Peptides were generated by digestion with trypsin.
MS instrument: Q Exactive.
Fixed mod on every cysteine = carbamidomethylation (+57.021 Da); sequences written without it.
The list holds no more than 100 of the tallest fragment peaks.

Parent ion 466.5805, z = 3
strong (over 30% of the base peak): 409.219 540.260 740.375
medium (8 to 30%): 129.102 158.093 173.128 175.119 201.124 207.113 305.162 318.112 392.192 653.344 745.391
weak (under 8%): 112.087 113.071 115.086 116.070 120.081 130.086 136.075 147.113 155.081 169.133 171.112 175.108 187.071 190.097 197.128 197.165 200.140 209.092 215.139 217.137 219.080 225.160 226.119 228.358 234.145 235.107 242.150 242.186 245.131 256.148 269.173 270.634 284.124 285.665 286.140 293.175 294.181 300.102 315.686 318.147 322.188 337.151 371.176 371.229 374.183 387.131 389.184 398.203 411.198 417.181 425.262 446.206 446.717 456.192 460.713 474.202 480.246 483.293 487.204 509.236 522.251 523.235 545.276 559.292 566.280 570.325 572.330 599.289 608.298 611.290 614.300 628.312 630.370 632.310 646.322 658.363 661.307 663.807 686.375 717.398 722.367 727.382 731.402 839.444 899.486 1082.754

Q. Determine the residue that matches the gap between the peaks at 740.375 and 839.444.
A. The difference is 99.069, which corresponds to valine (V), residue mass 99.068.

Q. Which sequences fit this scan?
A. LKEGMVSIMSFR
Certainty: 98%

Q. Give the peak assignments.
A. 540.260 y(4), 409.219 y(3), 740.375 y(6), 175.119 y(1), 173.128 internal-SI-CO, 653.344 y(5), 207.113 internal-SF-CO, 392.192 y(3)-NH3, 305.162 y(2)-NH3, 201.124 internal-SI, 158.093 y(1)-NH3, 318.112 internal-EGM, 745.391 b(7), 559.292 b(5), 120.081 imm. F, 322.188 y(2), 727.382 b(7)-H2O, 242.186 b(2), 446.206 internal-KEGM, 523.235 y(4)-NH3, 217.137 internal-IM-CO, 235.107 internal-SF, 522.251 y(4)-H2O, 658.363 b(6), 187.071 internal-EG, 722.367 y(6)-H2O, 371.229 b(3), 300.102 internal-EGM-H2O, 112.087 imm. R-NH3, 717.398 a(7), 839.444 y(7), 417.181 internal-EGMV, 225.160 b(2)-NH3, 219.080 internal-MS, 270.634 y(4)++, 245.131 internal-IM, 318.147 internal-MVS

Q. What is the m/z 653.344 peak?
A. m/z: 653.344 | Ion: y(5) | Description: the last 5 residues (IMSFR), charge 1+

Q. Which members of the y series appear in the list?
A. y1, y2, y3, y4, y5, y6 and y7.